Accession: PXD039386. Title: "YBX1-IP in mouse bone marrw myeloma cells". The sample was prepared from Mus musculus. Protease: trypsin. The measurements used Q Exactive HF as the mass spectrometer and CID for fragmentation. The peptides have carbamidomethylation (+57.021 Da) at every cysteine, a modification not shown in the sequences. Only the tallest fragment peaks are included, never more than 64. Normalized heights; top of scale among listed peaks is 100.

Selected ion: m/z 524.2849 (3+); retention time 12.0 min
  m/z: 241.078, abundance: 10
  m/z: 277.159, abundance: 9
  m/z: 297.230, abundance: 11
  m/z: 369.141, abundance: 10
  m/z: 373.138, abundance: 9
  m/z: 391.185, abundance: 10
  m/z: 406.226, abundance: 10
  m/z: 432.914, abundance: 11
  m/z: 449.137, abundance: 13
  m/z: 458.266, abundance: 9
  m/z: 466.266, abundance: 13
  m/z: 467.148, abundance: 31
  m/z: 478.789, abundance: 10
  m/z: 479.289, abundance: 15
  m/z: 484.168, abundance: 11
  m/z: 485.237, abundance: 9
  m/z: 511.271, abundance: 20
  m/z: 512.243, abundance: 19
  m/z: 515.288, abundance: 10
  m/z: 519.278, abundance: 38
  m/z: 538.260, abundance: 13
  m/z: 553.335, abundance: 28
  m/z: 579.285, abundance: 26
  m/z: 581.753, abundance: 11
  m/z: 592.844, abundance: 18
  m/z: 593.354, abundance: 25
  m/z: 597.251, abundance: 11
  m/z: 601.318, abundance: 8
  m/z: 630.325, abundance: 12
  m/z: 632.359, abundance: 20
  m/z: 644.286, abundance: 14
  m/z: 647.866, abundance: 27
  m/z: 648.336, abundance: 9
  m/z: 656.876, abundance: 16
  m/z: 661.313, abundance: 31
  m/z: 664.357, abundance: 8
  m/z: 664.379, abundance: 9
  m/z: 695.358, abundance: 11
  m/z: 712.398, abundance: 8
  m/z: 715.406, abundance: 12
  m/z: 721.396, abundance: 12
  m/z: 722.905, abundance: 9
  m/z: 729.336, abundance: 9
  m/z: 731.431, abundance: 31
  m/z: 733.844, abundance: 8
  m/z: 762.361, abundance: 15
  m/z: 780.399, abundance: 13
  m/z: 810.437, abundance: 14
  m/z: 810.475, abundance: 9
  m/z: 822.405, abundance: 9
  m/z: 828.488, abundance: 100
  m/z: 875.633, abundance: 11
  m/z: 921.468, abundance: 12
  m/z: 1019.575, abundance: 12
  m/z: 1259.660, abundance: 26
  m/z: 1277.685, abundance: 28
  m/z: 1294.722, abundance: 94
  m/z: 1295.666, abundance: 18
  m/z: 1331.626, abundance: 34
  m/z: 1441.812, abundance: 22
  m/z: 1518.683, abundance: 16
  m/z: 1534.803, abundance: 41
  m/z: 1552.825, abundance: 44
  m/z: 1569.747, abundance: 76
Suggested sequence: EEQDIKPVIKDEK [99%]
PTMs: none | Formula: C68H115N17O25 | Monoisotopic mass: 1569.8250 Da | Mass error: +5.0 ppm | Matched intensity: 46% | Bonds covered: 10 of 12 | Source protein: Scaffold attachment factor B2 (Safb2, Q80YR5) | Location: 430-442 | Taxon: Mus musculus | Order not shown by the fragments: D4-I5, E12-K13
Explained peaks:
  m/z: 241.078, abundance: 10, ion: b2-H2O
  m/z: 277.159, abundance: 9, ion: ?
  m/z: 297.230, abundance: 11, ion: ?
  m/z: 369.141, abundance: 10, ion: b3-H2O
  m/z: 373.138, abundance: 9, ion: EQD internal
  m/z: 391.185, abundance: 10, ion: y3
  m/z: 406.226, abundance: 10, ion: y7-NH3(2+)
  m/z: 432.914, abundance: 11, ion: ?
  m/z: 449.137, abundance: 13, ion: ?
  m/z: 458.266, abundance: 9, ion: ?
  m/z: 466.266, abundance: 13, ion: ?
  m/z: 467.148, abundance: 31, ion: ?
  m/z: 478.789, abundance: 10, ion: y8(2+)
  m/z: 479.289, abundance: 15, ion: ?
  m/z: 484.168, abundance: 11, ion: b4-H2O
  m/z: 485.237, abundance: 9, ion: ?
  m/z: 511.271, abundance: 20, ion: ?
  m/z: 512.243, abundance: 19, ion: ?
  m/z: 515.288, abundance: 10, ion: ?
  m/z: 519.278, abundance: 38, ion: y4
  m/z: 538.260, abundance: 13, ion: ?
  m/z: 553.335, abundance: 28, ion: PVIKD internal
  m/z: 579.285, abundance: 26, ion: ?
  m/z: 581.753, abundance: 11, ion: ?
  m/z: 592.844, abundance: 18, ion: y10(2+)
  m/z: 593.354, abundance: 25, ion: ?
  m/z: 597.251, abundance: 11, ion: b5-H2O
  m/z: 601.318, abundance: 8, ion: ?
  m/z: 630.325, abundance: 12, ion: ?
  m/z: 632.359, abundance: 20, ion: y5
  m/z: 644.286, abundance: 14, ion: ?
  m/z: 647.866, abundance: 27, ion: y11-H2O(2+)
  m/z: 648.336, abundance: 9, ion: b11(2+)
  m/z: 656.876, abundance: 16, ion: y11(2+)
  m/z: 661.313, abundance: 31, ion: ?
  m/z: 664.357, abundance: 8, ion: ?
  m/z: 664.379, abundance: 9, ion: ?
  m/z: 695.358, abundance: 11, ion: ?
  m/z: 712.398, abundance: 8, ion: y12-H2O(2+)
  m/z: 715.406, abundance: 12, ion: ?
  m/z: 721.396, abundance: 12, ion: y12(2+)
  m/z: 722.905, abundance: 9, ion: ?
  m/z: 729.336, abundance: 9, ion: ?
  m/z: 731.431, abundance: 31, ion: y6
  m/z: 733.844, abundance: 8, ion: ?
  m/z: 762.361, abundance: 15, ion: ?
  m/z: 780.399, abundance: 13, ion: ?
  m/z: 810.437, abundance: 14, ion: ?
  m/z: 810.475, abundance: 9, ion: y7-H2O
  m/z: 822.405, abundance: 9, ion: b7-H2O
  m/z: 828.488, abundance: 100, ion: y7
  m/z: 875.633, abundance: 11, ion: ?
  m/z: 921.468, abundance: 12, ion: b8-H2O
  m/z: 1019.575, abundance: 12, ion: ?
  m/z: 1259.660, abundance: 26, ion: ?
  m/z: 1277.685, abundance: 28, ion: b11-H2O
  m/z: 1294.722, abundance: 94, ion: y11-H2O
  m/z: 1295.666, abundance: 18, ion: b11
  m/z: 1331.626, abundance: 34, ion: ?
  m/z: 1441.812, abundance: 22, ion: y12
  m/z: 1518.683, abundance: 16, ion: ?
  m/z: 1534.803, abundance: 41, ion: ?
  m/z: 1552.825, abundance: 44, ion: ?
  m/z: 1569.747, abundance: 76, ion: ?